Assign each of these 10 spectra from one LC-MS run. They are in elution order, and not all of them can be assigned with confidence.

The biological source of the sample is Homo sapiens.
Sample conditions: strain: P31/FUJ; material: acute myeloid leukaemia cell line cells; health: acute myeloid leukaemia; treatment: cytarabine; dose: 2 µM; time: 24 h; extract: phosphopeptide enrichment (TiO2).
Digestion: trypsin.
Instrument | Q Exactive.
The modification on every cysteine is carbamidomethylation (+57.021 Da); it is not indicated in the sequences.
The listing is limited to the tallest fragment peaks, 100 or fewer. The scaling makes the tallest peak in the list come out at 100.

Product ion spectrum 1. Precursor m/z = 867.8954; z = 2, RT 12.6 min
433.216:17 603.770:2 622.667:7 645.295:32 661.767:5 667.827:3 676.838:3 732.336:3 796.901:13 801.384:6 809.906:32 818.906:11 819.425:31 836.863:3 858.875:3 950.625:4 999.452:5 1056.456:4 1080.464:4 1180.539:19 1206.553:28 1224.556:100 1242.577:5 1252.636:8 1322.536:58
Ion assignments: {"y4": 433.216, "y6": 645.295, "y13": 1322.536, "y13^2+": 661.767, "y10-98": 999.452, "y11-98": 1056.456, "y13-98": 1224.556, "y14-98^2+": 676.838, "p-98^2+": 818.906, "p-18^2+": 858.875}
Ranking:
* GVQKPAGPSTS(ph)PDGNSR [35%]
* GVQKPAGPS(ph)TSPDGNSR [30%]
* GVQKPAGPST(ph)SPDGNSR [20%]
Taxon: Homo sapiens | Observed mass: 1733.776 Da

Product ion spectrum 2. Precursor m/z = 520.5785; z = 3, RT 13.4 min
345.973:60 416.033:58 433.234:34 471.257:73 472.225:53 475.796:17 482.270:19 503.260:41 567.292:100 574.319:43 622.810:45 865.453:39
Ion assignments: {"y5": 574.319, "y8": 865.453, "y8^2+": 433.234, "y10-98^2+": 503.260, "y12-98^2+": 567.292}
Ranking:
* VTQGAAS(ph)PGHGIQEK [90%]
Monoisotopic mass: 1558.7141 Da | Taxon: Homo sapiens | Observed mass: 1558.714 Da

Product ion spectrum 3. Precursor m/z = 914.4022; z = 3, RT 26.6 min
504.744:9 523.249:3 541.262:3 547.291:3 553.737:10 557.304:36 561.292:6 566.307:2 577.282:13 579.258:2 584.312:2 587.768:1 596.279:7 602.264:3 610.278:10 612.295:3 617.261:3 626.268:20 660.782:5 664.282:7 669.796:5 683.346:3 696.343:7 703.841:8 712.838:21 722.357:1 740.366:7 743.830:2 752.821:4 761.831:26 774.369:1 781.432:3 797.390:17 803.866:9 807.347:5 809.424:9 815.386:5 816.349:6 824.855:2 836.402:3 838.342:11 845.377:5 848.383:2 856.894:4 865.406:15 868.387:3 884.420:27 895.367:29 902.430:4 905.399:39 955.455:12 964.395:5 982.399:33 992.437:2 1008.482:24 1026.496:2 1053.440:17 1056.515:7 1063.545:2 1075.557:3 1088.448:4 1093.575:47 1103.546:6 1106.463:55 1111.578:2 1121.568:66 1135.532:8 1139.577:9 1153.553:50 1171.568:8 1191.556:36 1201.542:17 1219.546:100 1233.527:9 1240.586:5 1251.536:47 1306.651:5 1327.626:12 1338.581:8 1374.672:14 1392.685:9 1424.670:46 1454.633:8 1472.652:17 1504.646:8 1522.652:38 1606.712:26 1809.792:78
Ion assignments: {"y5": 557.304, "y8": 838.342, "y9": 895.367, "y10": 982.399, "y11": 1053.440, "y13": 1251.536, "y13^2+": 626.268, "y14": 1338.581, "y16": 1522.652, "y16^2+": 761.831, "b6": 664.282, "b11": 1106.463, "b11^2+": 553.737, "b12": 1219.546, "b12^2+": 610.278, "y7-98": 683.346, "y8-98": 740.366, "y9-98": 797.390, "y10-98": 884.420, "y10-18": 964.395, "y11-98": 955.455, "y12-98": 1056.515, "y13-98": 1153.553, "y13-18": 1233.527, "y13-98^2+": 577.282, "y13-18^2+": 617.261, "y14-98": 1240.586, "y14-18^2+": 660.782, "y15-98": 1327.626, "y16-98": 1424.670, "y16-18": 1504.646, "y16-98^2+": 712.838, "y16-18^2+": 752.821, "b6-98": 566.307, "b11-98": 1008.482, "b11-18": 1088.448, "b11-98^2+": 504.744, "b12-98": 1121.568, "b12-18": 1201.542, "b12-98^2+": 561.292, "b15-98": 1392.685, "b15-18": 1472.652, "a12": 1191.556, "internal PSSPTA": 541.262}
Ranking:
* ATAS(ph)PRPSSGNIPSSPTASGGGS(ph)PTSPR [70%]
* AT(ph)ASPRPSSGNIPSSPTASGGGS(ph)PTSPR [20%]
Taxon: Homo sapiens | Observed mass: 2740.185 Da

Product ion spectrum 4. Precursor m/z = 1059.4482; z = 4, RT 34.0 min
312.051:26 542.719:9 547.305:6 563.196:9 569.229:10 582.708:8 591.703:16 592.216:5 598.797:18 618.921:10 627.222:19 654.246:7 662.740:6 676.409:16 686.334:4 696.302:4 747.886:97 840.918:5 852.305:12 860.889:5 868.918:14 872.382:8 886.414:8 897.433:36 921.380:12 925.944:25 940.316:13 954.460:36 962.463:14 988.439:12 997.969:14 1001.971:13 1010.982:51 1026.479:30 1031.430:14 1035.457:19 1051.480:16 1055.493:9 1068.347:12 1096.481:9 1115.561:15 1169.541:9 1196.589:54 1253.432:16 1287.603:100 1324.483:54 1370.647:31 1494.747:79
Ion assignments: {"y5": 547.305, "y8": 886.414, "y11": 1196.589, "y11^2+": 598.797, "y13": 1370.647, "b6": 654.246, "b17^2+": 921.380, "y18-18^2+": 988.439, "y20-18^2+": 1096.481, "b8-98": 852.305, "b17-98^2+": 872.382}
Ranking:
* NTADHDES(ph)PPRTPTGNAPSSES(ph)DIDISSPNVSHDESIAK [15%]
* NTADHDES(ph)PPRTPTGNAPSS(ph)ESDIDISSPNVSHDESIAK [15%]
* NTADHDES(ph)PPRTPTGNAPS(ph)SESDIDISSPNVSHDESIAK [10%]
* NTADHDES(ph)PPRTPTGNAPSSESDIDISS(ph)PNVSHDESIAK [5%]
* anything else [55%]
Observed mass: 4233.764 Da

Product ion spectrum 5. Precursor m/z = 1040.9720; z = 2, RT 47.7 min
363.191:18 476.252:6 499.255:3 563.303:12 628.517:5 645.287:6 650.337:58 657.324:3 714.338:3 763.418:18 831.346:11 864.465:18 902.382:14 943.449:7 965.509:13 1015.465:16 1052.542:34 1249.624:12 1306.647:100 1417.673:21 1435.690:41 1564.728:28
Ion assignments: {"y3": 363.191, "y5": 563.303, "y6": 650.337, "y7": 763.418, "y8": 864.465, "y9": 965.509, "y10": 1052.542, "y12-98": 1249.624, "y13-98": 1306.647, "y14-98": 1435.690, "y15-98": 1564.728}
Ranking:
* SLAFEEGS(ph)QSTTISSLSEK [98%]
Monoisotopic mass: 2079.9249 Da | Taxon: Homo sapiens | Observed mass: 2079.929 Da

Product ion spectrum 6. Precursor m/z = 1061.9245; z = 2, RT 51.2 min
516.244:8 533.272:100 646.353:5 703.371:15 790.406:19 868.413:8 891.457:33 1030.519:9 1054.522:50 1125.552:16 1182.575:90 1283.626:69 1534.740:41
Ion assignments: {"y5": 533.272, "y6": 646.353, "y7": 703.371, "y8": 790.406, "y9": 891.457, "y10": 1054.522, "y11": 1125.552, "y12": 1182.575, "y13": 1283.626, "y5-17": 516.244}
Ranking:
* SSS(ph)MS(ph)SLTGAYTSGIPSSSR [15%]
* SS(ph)SMS(ph)SLTGAYTSGIPSSSR [10%]
* S(ph)SSMS(ph)SLTGAYTSGIPSSSR [10%]
* SSSMS(ph)S(ph)LTGAYTSGIPSSSR [10%]
* anything else [55%]
Observed mass: 2121.834 Da

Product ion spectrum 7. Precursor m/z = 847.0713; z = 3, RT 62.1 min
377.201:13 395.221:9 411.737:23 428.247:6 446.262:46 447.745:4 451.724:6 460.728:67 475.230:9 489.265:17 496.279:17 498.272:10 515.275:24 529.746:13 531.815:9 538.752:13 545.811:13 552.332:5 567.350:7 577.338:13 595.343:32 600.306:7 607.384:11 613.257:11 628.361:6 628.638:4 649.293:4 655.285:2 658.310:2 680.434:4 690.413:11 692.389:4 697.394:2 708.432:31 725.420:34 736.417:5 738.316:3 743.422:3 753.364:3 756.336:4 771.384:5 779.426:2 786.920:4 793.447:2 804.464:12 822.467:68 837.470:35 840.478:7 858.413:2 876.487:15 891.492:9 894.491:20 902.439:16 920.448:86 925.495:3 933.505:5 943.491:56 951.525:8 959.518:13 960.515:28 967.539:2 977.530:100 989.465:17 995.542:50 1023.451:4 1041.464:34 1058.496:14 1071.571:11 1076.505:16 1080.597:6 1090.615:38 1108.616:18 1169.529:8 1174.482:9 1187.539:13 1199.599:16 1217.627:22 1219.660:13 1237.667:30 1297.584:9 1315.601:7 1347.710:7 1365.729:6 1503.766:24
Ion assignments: {"y4": 446.262, "y5": 613.257, "y8": 920.448, "y8^2+": 460.728, "y10": 1174.482, "b5": 496.279, "b6": 595.343, "b7": 708.432, "b8": 837.470, "b9": 894.491, "b10": 995.542, "b11": 1108.616, "b12": 1237.667, "b13": 1365.729, "y4-18": 428.247, "y5-98": 515.275, "y6-98": 628.361, "y7-98": 725.420, "y8-98": 822.467, "y8-18": 902.439, "y8-98^2+": 411.737, "y8-18^2+": 451.724, "y9-98": 989.465, "y10-98": 1076.505, "y10-98^2+": 538.752, "b6-18": 577.338, "b7-18": 690.413, "b9-18": 876.487, "b10-18": 977.530, "b11-18": 1090.615, "b12-18": 1219.660, "b13-18": 1347.710, "a6": 567.350, "a7": 680.434, "a10": 967.539, "internal PSPLVL": 607.384}
Ranking:
* TPSPLVLEGTIEQSS(ph)PPLS(ph)PTTK [90%]
* TPSPLVLEGTIEQS(ph)SPPLS(ph)PTTK [5%]
Monoisotopic mass: 2538.1907 Da | Taxon: Homo sapiens | Observed mass: 2538.192 Da

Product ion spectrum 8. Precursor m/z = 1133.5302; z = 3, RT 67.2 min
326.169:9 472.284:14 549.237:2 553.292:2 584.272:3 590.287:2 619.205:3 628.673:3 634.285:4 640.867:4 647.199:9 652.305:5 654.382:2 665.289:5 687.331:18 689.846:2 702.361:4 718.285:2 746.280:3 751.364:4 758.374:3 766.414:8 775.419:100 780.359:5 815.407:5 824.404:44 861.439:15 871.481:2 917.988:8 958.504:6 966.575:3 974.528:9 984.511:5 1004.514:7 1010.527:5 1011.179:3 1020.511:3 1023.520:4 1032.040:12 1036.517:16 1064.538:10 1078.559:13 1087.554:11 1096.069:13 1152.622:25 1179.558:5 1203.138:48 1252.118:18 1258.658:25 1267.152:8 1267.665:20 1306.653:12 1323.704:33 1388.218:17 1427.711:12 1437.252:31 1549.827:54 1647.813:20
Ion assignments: {"y4": 472.284, "y9": 1064.538, "y10": 1179.558, "y10^2+": 590.287, "y12^2+": 689.846, "y15": 1647.813, "y15^2+": 824.404, "y19^2+": 1023.520, "y23^2+": 1252.118, "y6-98": 654.382, "y9-98": 966.575, "y11-98": 1152.622, "y12-98^2+": 640.867, "y15-98": 1549.827, "y15-98^2+": 775.419, "y15-18^2+": 815.407, "y17-98^2+": 861.439, "y18-98^2+": 917.988, "y19-98^2+": 974.528, "y20-98^2+": 1032.040, "y21-98^2+": 1096.069, "y23-98^2+": 1203.138, "y24-98^2+": 1267.152, "y25-98^2+": 1323.704, "y26-98^2+": 1388.218, "internal PEV": 326.169}
Ranking:
* SSSS(ph)PELQTLQDILGDPGDKADVGRLS(ph)PEVK [55%]
* SS(ph)SSPELQTLQDILGDPGDKADVGRLS(ph)PEVK [15%]
* SSS(ph)SPELQTLQDILGDPGDKADVGRLS(ph)PEVK [15%]
* S(ph)SSSPELQTLQDILGDPGDKADVGRLS(ph)PEVK [10%]
Taxon: Homo sapiens | Observed mass: 3397.569 Da

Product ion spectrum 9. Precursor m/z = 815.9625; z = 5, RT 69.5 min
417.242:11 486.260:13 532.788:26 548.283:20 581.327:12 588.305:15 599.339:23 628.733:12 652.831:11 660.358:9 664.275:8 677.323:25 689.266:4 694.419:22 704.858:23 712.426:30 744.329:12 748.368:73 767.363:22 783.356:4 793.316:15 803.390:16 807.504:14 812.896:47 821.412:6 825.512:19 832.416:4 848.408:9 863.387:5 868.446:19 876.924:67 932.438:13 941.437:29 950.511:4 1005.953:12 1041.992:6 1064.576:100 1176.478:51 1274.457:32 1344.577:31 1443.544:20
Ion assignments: {"y6": 660.358, "y8": 868.446, "y10": 1064.576, "y10^2+": 532.788, "y13^2+": 704.858, "y14^2+": 748.368, "y15^2+": 812.896, "y16^2+": 848.408, "y17^2+": 876.924, "y18^2+": 941.437, "y19^2+": 1005.953, "b6": 599.339, "b7": 712.426, "b8": 825.512, "y9-17": 950.511, "y11-18^2+": 588.305, "y12-17^2+": 652.831, "y18-18^2+": 932.438, "b6-18": 581.327, "b7-18": 694.419, "b8-18": 807.504}
Ranking:
* LLTAAELLLDY(ph)DTGS(ph)EEAEEGAESSQEPVAHTVSEPK [35%]
* LLTAAELLLDYDT(ph)GS(ph)EEAEEGAESSQEPVAHTVSEPK [35%]
* LLTAAELLLDY(ph)DT(ph)GSEEAEEGAESSQEPVAHTVSEPK [20%]
Taxon: Homo sapiens | Observed mass: 4074.776 Da

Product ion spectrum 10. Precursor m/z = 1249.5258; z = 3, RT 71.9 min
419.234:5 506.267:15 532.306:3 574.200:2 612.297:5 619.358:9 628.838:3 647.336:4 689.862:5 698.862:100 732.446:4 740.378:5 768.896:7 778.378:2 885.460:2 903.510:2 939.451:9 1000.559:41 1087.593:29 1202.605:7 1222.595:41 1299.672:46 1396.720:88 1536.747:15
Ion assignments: {"y3": 419.234, "y4": 506.267, "y5": 619.358, "y6": 732.446, "y8": 903.510, "y9": 1000.559, "y10": 1087.593, "y11": 1202.605, "y12": 1299.672, "y13": 1396.720, "y13^2+": 698.862, "b5": 574.200, "y13-18^2+": 689.862, "y14-98^2+": 740.378, "y15-98^2+": 768.896}
Ranking:
* AEDEECENDGVGGNLLCSYGT(ph)PPDSPGNLLSFPR [75%]
* AEDEECENDGVGGNLLCS(ph)YGTPPDSPGNLLSFPR [10%]
* AEDEECENDGVGGNLLCSY(ph)GTPPDSPGNLLSFPR [5%]
Taxon: Homo sapiens | Observed mass: 3745.556 Da